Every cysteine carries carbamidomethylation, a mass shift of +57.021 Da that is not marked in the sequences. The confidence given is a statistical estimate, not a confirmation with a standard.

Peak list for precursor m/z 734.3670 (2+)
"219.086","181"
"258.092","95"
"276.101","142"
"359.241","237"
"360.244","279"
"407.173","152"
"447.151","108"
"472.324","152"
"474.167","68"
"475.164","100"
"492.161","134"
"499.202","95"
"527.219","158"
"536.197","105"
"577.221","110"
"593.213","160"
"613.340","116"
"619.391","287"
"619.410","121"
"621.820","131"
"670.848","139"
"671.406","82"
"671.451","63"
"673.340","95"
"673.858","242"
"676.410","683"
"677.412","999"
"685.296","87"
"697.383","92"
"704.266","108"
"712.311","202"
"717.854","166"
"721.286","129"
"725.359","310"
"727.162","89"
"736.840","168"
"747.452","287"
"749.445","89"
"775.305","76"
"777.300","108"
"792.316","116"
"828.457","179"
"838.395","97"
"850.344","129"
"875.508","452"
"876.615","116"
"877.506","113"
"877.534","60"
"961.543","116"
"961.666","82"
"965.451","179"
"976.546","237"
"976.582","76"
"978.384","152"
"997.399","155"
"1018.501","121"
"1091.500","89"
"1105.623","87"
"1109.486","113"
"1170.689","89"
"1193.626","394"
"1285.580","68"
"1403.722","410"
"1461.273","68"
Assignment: GAM(+15.99)SETQAGFLIAR, 99%
Formula: C62H102N18O21S
Error: +0.5 ppm
Explained intensity: 36%
Protein: TolQ protein (tolQ, A0A0H3CBC4)
Protein positions: 101-114
Organism: Caulobacter vibrioides
Precursor neutral mass: 1466.719 Da
Order taken from the database: G1-M3, S4-E5, I12-R14
Peak annotations:
  258.092 b_3-H2O+
  276.101 b_3+
  359.241 y_3+
  472.324 y_4+
  474.167 b_5-H2O+
  593.213 b_6+
  619.391 y_5+
  676.410 y_6+
  704.266 b_7-NH3+
  721.286 b_7+
  725.359 precursor-H2O++
  747.452 y_7+
  775.305 b_8-NH3+
  792.316 b_8+
  875.508 y_8+
  976.546 y_9+
  978.384 b_10-H2O+
  1091.500 b_11-H2O+
  1109.486 b_11+

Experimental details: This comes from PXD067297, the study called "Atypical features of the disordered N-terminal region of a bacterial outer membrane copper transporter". Organism(s): Caulobacter vibrioides NA1000. Sample conditions: strain: NA1000; medium: PYE. Enzyme used for proteolysis: trypsin. For these measurements the instrument was timsTOF Pro.